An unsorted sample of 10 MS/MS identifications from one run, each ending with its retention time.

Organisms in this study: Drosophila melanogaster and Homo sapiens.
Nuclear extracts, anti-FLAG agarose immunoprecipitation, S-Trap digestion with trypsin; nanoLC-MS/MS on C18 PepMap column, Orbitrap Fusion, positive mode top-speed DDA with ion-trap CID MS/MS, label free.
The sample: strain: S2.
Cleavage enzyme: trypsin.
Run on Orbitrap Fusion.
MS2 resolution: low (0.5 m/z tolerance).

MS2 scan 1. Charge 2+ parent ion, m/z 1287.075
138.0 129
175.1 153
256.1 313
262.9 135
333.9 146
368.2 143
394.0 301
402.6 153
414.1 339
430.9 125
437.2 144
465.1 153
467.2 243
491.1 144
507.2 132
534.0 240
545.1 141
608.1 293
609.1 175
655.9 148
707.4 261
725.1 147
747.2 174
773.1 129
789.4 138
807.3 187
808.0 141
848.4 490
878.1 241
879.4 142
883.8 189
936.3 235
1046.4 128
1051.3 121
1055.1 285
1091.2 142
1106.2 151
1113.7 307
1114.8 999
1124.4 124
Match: MMMAPASSAPGADGSSTSGATVTGFQR
Posterior probability: 0.99
Peak identities:
175.1	y1
507.2	y4
608.1	y5
707.4	y6
936.3	y9
1124.4	y11
848.4	y18^2
883.8	y19^2
1055.1	y23^2
262.9	b2
394.0	b3
465.1	b4
807.3	b8
878.1	b9
789.4	b8-H2O
437.2	a4
tR = 22.6 min

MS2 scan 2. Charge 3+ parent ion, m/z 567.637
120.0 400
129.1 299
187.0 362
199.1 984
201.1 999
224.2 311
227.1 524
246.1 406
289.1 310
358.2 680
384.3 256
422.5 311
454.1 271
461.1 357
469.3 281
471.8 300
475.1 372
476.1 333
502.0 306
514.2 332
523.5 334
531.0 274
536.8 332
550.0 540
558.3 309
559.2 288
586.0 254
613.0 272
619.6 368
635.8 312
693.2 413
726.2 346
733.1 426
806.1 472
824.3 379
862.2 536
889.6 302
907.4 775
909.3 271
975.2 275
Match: DLELLAAIEEEINTK
Posterior probability: 0.99
Peak identities:
475.1	y4
733.1	y6
862.2	y7
975.2	y8
523.5	y9^2
726.2	b7
tR = 39.6 min

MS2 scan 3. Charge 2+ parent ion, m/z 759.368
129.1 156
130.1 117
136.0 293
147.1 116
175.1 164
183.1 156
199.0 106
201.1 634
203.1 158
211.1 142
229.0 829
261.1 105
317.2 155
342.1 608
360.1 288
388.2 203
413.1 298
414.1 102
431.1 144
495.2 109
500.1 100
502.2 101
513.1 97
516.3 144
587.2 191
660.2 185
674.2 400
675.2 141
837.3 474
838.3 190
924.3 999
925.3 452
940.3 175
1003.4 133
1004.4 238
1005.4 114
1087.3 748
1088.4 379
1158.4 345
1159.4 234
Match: EVMAYSYSAQAGIK
Posterior probability: 0.99
Peak identities:
147.1	y1
317.2	y3
388.2	y4
516.3	y5
587.2	y6
674.2	y7
837.3	y8
924.3	y9
1087.3	y10
1158.4	y11
229.0	b2
360.1	b3
431.1	b4
129.1	y1-H2O
211.1	b2-H2O
342.1	b3-H2O
413.1	b4-H2O
201.1	a2
136.0	immonium Y
414.1	b4-H2O iso1
675.2	y7 iso1
838.3	y8 iso1
925.3	y9 iso1
1088.4	y10 iso1
1159.4	y11 iso1
tR = 19.4 min

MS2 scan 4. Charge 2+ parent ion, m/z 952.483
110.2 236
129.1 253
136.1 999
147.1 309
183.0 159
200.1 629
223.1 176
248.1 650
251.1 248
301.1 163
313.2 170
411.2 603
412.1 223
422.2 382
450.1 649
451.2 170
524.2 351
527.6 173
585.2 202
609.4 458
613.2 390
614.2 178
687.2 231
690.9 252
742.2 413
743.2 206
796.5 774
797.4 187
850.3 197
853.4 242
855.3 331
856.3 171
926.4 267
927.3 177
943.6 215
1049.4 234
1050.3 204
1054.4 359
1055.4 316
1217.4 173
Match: AQLHYELAQYYLYTK
Posterior probability: 0.99
Peak identities:
147.1	y1
248.1	y2
411.2	y3
524.2	y4
687.2	y5
850.3	y6
1049.4	y8
796.5	y12^2
200.1	b2
313.2	b3
450.1	b4
613.2	b5
742.2	b6
855.3	b7
926.4	b8
1054.4	b9
527.6	b9^2
1217.4	b10
609.4	b10^2
690.9	b11^2
183.0	b2-NH3
585.2	a5
943.6	precursor-H2O^2
136.1	immonium Y
412.1	y3 iso1
451.2	b4 iso1
614.2	b5 iso1
743.2	b6 iso1
856.3	b7 iso1
927.3	b8 iso1
tR = 23.8 min

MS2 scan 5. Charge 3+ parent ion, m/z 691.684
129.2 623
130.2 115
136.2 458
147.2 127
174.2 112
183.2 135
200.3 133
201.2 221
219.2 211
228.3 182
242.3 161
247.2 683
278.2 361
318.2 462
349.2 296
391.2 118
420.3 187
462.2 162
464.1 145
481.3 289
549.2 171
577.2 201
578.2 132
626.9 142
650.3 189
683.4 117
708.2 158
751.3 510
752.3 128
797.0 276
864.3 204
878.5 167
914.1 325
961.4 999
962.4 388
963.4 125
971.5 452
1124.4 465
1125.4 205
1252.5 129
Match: MDAYNIIKYPLTTEAAMK
Posterior probability: 0.99
Peak identities:
147.2	y1
278.2	y2
349.2	y3
420.3	y4
549.2	y5
650.3	y6
751.3	y7
864.3	y8
961.4	y9
1124.4	y10
1252.5	y11
626.9	y11^2
683.4	y12^2
797.0	y14^2
878.5	y15^2
914.1	y16^2
971.5	y17^2
247.2	b2
318.2	b3
708.2	b6
129.2	y1-H2O
577.2	b5-H2O
219.2	a2
481.3	y9^2 or b4
136.2	immonium Y
752.3	y7 iso1
962.4	y9 iso1
1125.4	y10 iso1
tR = 26.8 min

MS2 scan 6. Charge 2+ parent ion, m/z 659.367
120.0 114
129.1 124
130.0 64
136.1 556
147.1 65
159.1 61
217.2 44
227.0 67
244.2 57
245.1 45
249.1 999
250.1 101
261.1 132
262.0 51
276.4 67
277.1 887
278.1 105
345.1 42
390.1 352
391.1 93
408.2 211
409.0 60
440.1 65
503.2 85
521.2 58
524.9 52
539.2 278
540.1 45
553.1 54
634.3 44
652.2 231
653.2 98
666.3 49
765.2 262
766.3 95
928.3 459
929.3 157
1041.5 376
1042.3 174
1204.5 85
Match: IYIYILMFNK
Posterior probability: 0.99
Peak identities:
147.1	y1
261.1	y2
408.2	y3
539.2	y4
652.2	y5
765.2	y6
928.3	y7
1041.5	y8
1204.5	y9
277.1	b2
390.1	b3
553.1	b4
666.3	b5
129.1	y1-H2O
634.3	y5-H2O
249.1	a2
120.0	immonium F
136.1	immonium Y
409.0	y3 iso1
540.1	y4 iso1
653.2	y5 iso1
766.3	y6 iso1
929.3	y7 iso1
1042.3	y8 iso1
tR = 33.4 min

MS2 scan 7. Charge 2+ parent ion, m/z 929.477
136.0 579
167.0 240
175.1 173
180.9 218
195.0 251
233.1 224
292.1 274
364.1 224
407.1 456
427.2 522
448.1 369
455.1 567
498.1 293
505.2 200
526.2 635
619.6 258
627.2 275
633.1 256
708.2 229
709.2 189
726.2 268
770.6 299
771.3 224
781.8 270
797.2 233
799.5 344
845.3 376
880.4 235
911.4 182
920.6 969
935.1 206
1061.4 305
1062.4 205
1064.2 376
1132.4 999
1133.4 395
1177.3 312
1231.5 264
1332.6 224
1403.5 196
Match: FIGHATVATDLVQESNR
Posterior probability: 0.99
Peak identities:
175.1	y1
505.2	y4
633.1	y5
845.3	y7
1061.4	y9
1132.4	y10
1231.5	y11
1332.6	y12
1403.5	y13
770.6	y14^2
799.5	y15^2
455.1	b4
526.2	b5
627.2	b6
726.2	b7
797.2	b8
708.2	b7-H2O
880.4	b9-H2O
233.1	a2
427.2	a4
498.1	a5
920.6	precursor-H2O^2
1062.4	y9 iso1
1133.4	y10 iso1
tR = 19.2 min

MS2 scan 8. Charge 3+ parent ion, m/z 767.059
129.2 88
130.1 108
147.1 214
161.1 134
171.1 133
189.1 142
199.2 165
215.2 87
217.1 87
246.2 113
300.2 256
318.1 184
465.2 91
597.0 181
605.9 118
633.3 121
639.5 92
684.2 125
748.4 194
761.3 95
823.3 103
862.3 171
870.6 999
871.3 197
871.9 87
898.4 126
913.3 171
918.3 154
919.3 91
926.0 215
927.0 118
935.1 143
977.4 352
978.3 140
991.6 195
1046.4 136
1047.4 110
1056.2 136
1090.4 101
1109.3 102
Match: TSELEPFSHFILHEGLSEVK
Posterior probability: 0.99
Peak identities:
147.1	y1
246.2	y2
898.4	y8
748.4	y13^2
870.6	y15^2
935.1	y16^2
991.6	y17^2
1056.2	y18^2
189.1	b2
318.1	b3
129.2	y1-H2O
130.1	y1-NH3
926.0	y16-H2O^2
171.1	b2-H2O
300.2	b3-H2O
161.1	a2
tR = 27.5 min

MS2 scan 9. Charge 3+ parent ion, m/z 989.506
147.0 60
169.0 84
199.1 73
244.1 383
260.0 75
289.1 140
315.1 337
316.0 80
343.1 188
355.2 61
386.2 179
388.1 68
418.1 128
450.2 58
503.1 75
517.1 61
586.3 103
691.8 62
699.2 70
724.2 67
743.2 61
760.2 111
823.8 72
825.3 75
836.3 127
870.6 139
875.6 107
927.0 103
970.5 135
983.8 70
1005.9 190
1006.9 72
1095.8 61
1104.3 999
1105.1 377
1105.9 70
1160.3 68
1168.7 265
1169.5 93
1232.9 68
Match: SGVVC(cam)QEPVASILEDSSC(cam)VLHLTVAPAK
Posterior probability: 0.99
Peak identities:
147.0	y1
315.1	y3
386.2	y4
586.3	y6
699.2	y7
691.8	y13^2
870.6	y16^2
927.0	y17^2
970.5	y18^2
1005.9	y19^2
1104.3	y21^2
1168.7	y22^2
875.6	y24^3
244.1	b3
343.1	b4
503.1	b5
760.2	b7
743.2	b7-NH3
836.3	y8 or b16^2
tR = 34.0 min

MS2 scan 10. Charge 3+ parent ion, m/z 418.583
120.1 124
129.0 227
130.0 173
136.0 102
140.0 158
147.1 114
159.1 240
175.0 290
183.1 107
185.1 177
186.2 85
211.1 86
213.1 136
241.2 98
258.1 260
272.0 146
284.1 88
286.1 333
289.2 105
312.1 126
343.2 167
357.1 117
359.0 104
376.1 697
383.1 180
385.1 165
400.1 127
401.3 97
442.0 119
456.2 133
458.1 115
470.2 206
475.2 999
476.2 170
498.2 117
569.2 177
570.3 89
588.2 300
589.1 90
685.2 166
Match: WVVLAPLVSNR
Posterior probability: 0.99
Peak identities:
175.0	y1
289.2	y2
376.1	y3
475.2	y4
588.2	y5
343.2	y6^2
286.1	b2
385.1	b3
498.2	b4
569.2	b5
272.0	y2-NH3
458.1	y4-NH3
258.1	a2
357.1	a3
470.2	a4
476.2	y4 iso1
570.3	b5 iso1
589.1	y5 iso1
tR = 28.6 min